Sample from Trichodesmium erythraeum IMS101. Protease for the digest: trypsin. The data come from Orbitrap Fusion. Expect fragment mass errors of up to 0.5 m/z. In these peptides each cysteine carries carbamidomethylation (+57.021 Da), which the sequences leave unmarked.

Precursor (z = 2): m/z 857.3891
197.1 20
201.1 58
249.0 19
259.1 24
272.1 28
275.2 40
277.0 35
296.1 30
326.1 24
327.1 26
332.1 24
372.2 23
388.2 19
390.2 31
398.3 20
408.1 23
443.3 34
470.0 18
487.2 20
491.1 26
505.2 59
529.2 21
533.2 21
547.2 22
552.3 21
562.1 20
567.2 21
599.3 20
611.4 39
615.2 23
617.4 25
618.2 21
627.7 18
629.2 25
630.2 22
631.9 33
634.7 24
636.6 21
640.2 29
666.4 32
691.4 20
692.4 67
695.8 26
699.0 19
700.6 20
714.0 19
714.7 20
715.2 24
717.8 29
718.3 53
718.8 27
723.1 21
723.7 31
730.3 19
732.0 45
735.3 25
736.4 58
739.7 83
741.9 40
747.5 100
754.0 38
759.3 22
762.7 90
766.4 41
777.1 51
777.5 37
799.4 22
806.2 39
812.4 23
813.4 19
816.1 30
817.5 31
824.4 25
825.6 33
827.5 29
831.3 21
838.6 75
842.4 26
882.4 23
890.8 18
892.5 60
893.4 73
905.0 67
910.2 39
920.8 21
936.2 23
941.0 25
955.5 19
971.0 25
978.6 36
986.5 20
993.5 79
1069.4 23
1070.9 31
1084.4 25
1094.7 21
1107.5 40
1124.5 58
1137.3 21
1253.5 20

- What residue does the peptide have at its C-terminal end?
  Lysine [K].

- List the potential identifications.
  EAIM[+15.9949]EMTPEYDLQK 0.98

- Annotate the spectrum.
  y2 275.2; y3 388.2; y5 666.4; y7 892.5; y8 993.5; y9 1124.5; y10 1253.5; b2 201.1; b3-18 296.1; b4-18 443.3

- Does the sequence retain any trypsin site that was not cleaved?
  None.

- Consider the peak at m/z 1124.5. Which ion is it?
  The signal at m/z 1124.5 corresponds to y9, namely the last 9 residues (MTPEYDLQK), charge 1+.

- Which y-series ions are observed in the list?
  y2, y3, y5, y7, y8, y9 and y10.

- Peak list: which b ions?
  b2.